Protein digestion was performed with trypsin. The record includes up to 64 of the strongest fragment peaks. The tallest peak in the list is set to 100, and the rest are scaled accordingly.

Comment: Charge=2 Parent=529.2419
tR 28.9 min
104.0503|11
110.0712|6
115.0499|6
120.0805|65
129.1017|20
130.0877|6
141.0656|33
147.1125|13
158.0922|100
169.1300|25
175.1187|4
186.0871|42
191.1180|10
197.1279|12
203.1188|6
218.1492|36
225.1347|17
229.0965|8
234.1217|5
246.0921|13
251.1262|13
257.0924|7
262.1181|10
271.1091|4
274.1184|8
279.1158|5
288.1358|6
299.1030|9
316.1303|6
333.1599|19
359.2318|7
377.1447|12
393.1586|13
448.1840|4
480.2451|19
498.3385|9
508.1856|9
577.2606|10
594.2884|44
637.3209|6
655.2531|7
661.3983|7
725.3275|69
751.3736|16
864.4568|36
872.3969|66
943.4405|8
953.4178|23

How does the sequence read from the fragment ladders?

With a charge of 2+, the precursor at m/z 529.2419 amounts to 1056.469 Da as a neutral molecule.

y series, C-terminal residue first, counted from water plus a proton (19.018):
y1 147.1125: +128.0947 = K
y2 218.1492: +71.0367 = A
y4 480.2451: +262.0959 = a gap consistent with D + F, or M + M
y5 594.2884: +114.0433 = N
y6 725.3275: +131.0391 = M
y7 872.3969: +147.0694 = F
y8 943.4405: +71.0436 = A
Step from the final y ion to the whole peptide (MH+): 114.04 = N

Combined: NAFMN{262.0959}AK. These steps give only the mass of each gap.

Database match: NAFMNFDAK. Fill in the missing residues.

- FD: calculated 262.095, observed 262.0959
Calculated mass 1056.470 Da; observed 1056.469 Da.

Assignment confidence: confident
Labelled peaks: 147.11 y1 +K; 218.15 y2 +A; 480.25 y4 +FD; 594.29 y5 +N; 725.33 y6 +M; 872.40 y7 +F; 943.44 y8 +A; 186.09 b2 +NA; 129.10 y1-H2O; 130.09 y1-NH3; 577.26 y5-NH3; 316.13 b3-NH3; 158.09 a2; 234.12 internal NF-CO; 246.09 internal MN; 262.12 internal NF; 279.12 internal FM; 377.14 internal NFD; 393.16 internal FMN; 448.18 internal NFDA; 508.19 internal MNFD; 120.08 imm F